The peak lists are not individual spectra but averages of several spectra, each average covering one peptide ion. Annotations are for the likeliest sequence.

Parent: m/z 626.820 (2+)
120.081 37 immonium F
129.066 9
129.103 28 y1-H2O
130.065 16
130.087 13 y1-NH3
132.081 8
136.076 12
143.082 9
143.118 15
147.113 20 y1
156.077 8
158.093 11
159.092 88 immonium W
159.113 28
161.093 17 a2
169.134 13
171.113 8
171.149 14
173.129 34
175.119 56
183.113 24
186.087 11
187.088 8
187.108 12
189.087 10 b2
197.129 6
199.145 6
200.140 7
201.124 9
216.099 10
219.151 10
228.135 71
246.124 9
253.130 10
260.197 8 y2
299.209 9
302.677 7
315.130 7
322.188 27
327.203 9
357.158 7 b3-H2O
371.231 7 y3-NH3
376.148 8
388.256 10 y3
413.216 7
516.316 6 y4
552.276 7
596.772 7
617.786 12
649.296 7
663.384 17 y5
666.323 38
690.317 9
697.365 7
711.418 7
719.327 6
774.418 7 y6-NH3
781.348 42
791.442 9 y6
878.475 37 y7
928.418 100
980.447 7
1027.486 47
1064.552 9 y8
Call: TSWSQFQQLK
Confidence: confident
Explained intensity: 29%; Protein match: Long-chain fatty acid transport protein (fadL, P10384); Protein's organism: Escherichia coli

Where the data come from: The biological material was derived from Escherichia coli. Precursor fragmentation: HCD.